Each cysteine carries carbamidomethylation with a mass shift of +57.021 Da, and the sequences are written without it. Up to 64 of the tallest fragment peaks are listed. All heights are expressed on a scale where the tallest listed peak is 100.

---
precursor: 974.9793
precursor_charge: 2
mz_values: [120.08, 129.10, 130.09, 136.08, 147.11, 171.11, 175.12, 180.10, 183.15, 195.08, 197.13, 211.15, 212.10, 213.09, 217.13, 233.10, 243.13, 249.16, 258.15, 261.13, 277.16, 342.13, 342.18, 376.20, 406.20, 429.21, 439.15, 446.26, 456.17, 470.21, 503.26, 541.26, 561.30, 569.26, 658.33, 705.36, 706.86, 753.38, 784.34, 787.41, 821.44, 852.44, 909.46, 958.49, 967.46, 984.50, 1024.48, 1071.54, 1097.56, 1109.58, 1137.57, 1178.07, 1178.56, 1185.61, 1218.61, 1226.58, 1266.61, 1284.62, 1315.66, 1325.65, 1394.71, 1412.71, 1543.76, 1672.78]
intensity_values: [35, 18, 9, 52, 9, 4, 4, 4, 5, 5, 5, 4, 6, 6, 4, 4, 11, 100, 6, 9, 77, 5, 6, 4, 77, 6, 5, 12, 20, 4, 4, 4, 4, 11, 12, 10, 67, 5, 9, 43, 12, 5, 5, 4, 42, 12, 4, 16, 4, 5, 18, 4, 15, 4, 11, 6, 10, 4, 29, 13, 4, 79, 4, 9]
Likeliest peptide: YIEMPPFSYLFDGIEK, high
Modifications: none
Formula: C94H133N17O26S
Theoretical neutral mass: 1947.9328 Da
Backbone bonds with an ion: 11 of 15
Neutral mass: 1947.944 Da
Peaks accounted for: Imm-F = 120.08 | y(1)-18 = 129.10 | y(1)-17 = 130.09 | Imm-Y = 136.08 | y(1) = 147.11 | int. GI = 171.11 | int. IE = 243.13 | a(2) = 249.16 | y(2)-18 = 258.15 | b(2) = 277.16 | int. PPF = 342.18 | b(3) = 406.20 | int. PPFS = 429.21 | y(4) = 446.26 | y(5) = 561.30 | y(11)^2 = 658.33 | int. PPFSYL = 705.36 | y(12)^2 = 706.86 | y(7) = 821.44 | y(8) = 984.50 | y(9) = 1071.54 | y(10) = 1218.61 | y(11) = 1315.66 | y(12)-18 = 1394.71 | y(12) = 1412.71 | y(13) = 1543.76 | y(14) = 1672.78

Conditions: Species sampled: Arabidopsis thaliana. Experimental condition: strain: Col-0; genotype: wild type; material: seedlings (cotyledons); treatment: lincomycin; time: 6 days after sowing; extract: soluble protein fraction. The protease used was trypsin. Spectrometer: Q Exactive.